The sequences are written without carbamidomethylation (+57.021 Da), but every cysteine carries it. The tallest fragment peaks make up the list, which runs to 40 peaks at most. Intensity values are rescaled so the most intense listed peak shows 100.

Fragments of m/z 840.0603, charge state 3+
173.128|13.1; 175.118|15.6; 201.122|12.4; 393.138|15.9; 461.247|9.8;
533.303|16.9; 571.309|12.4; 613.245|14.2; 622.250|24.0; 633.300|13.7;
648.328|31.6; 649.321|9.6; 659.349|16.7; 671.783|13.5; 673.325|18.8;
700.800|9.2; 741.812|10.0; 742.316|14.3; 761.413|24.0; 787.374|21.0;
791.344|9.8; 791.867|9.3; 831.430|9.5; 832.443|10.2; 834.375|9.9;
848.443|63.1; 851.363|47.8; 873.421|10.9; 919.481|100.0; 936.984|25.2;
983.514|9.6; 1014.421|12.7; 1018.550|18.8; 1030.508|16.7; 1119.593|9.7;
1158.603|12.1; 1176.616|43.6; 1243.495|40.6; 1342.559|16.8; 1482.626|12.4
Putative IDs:
- RPESYW[Dioxidation]YNDVGTVASIDTSGIR (0.90)
Mods: dioxidation on W6; Precursor error: -7.2 ppm; Stretches of unproven order: R1-Y5, N8-D9, T18-I21
Fragment matches: 173.128 -> int. TV-CO, 175.118 -> y1, 201.122 -> int. TV, 393.138 -> int. YND, 533.303 -> y5, 613.245 -> b9-H2O^2, 622.250 -> b9^2, 633.300 -> b5, 648.328 -> y6, 671.783 -> b10^2, 741.812 -> b12-H2O^2, 742.316 -> b12-NH3^2, 761.413 -> y7, 791.344 -> b13-H2O^2, 848.443 -> y8, 851.363 -> b6, 919.481 -> y9, 1014.421 -> b7, 1018.550 -> y10, 1119.593 -> y11, 1158.603 -> y12-H2O, 1176.616 -> y12, 1243.495 -> b9, 1342.559 -> b10, 1482.626 -> b12-H2O

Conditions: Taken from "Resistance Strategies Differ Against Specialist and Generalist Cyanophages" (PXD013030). Experimental condition: organism: Synechococcus; treatment: cyanophage infection. The peptides result from digestion with trypsin. Acquisition: HCD on Q Exactive.